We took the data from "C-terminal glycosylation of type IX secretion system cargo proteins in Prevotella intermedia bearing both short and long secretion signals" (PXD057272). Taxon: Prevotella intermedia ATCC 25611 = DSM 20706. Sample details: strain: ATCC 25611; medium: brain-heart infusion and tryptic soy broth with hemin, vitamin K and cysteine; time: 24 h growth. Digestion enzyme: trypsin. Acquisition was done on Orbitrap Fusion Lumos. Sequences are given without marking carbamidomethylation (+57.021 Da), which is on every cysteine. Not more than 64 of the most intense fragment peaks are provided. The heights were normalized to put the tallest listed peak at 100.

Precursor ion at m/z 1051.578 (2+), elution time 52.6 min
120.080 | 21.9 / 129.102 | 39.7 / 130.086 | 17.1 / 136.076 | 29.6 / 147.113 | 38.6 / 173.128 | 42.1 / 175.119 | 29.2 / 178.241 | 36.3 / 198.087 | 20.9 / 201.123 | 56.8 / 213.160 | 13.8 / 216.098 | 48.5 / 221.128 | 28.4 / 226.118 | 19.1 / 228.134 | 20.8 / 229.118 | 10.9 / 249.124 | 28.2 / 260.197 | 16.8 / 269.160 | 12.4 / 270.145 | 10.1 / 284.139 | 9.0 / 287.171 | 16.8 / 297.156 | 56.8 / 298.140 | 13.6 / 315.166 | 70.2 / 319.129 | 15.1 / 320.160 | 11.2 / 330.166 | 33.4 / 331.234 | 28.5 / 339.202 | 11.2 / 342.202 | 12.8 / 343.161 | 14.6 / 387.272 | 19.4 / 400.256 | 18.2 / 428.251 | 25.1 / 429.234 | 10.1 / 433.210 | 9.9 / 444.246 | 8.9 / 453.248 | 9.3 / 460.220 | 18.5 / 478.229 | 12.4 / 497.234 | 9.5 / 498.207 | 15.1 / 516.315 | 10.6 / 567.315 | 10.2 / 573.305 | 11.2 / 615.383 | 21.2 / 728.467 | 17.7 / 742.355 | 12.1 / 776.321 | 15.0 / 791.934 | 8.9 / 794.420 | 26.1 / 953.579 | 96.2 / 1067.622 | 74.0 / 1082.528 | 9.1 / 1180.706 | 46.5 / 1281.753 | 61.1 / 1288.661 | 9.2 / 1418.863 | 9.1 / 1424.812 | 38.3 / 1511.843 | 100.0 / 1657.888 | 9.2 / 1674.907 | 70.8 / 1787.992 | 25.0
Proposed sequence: NTVLYSETINPQIIEVLR [0.90]
Mods: none
Elemental formula: C94H156N24O30
Explained intensity: 39%
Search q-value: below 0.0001
From protein: Probable glycine dehydrogenase (decarboxylating) subunit 1 (gcvPA, A0AAJ3RKG7)
Protein positions: 154-171
Taxon: Prevotella intermedia
Observed mass: 2101.141 Da
Annotation: y13 = 1511.843, y14 = 1674.907, b3 = 315.166, b3-18 = 297.156, b2 = 216.098, y12 = 1424.812, immonium Y = 136.076, y1 = 175.119, b4 = 428.251, y15 = 1787.992, b2-18 = 198.087, y3 = 387.272, a4 = 400.256, a3 = 287.171, b3-17 = 298.140, int. IEV = 342.202, int. PQI = 339.202, b5-18 = 573.305, y4 = 516.315, int. INPQ = 453.248, y14-17 = 1657.888